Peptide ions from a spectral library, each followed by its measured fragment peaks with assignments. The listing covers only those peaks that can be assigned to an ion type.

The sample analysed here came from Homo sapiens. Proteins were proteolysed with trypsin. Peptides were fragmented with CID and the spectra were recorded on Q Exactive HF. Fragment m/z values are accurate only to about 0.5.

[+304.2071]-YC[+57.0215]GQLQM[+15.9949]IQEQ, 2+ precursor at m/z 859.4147
258.22	9	y2-H2O+
276.18	6	y2+
386.23	16	y3-H2O+
404.24	19	y3+
405.13	2	y3+ 13C
440.34	3	a1+
468.35	20	b1+
517.28	12	y4+
628.35	9	b2+
629.32	4	b2+ 13C
646.33	6	y5-H2O+
664.32	21	y5+
665.31	3	y5+ 13C
685.35	3	b3+
774.35	4	y6-H2O+
792.37	24	y6+
793.30	4	y6+ 13C
813.43	26	b4+
814.39	3	b4+ 13C
850.61	6	precursor-H2O++
905.46	13	y7+
906.48	3	y7+ 13C
926.50	46	b5+
927.46	7	b5+ 13C
1054.57	53	b6+
1055.54	10	b6+ 13C
1090.50	7	y9+
1201.58	35	b7+
1202.56	9	b7+ 13C
1250.55	19	y10+
1251.52	6	y10+ 13C
1314.65	100	b8+
1315.62	25	b8+ 13C
1442.69	50	b9+
1443.70	16	b9+ 13C
1571.72	8	b10+
1572.77	3	b10+ 13C
How sure: high

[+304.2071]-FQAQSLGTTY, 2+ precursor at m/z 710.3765
283.21	13	y2+
423.20	9	y4-H2O+
441.23	9	y4+
554.30	8	y5+
555.31	3	y5+ 13C
580.40	5	b2+
641.35	13	y6+
642.34	3	y6+ 13C
701.49	100	precursor-H2O++
779.41	22	b4+
866.46	15	b5+
867.54	3	b5+ 13C
979.51	50	b6+
980.49	8	b6+ 13C
1036.58	10	b7+
1137.64	22	b8+
1138.65	4	b8+ 13C
How sure: high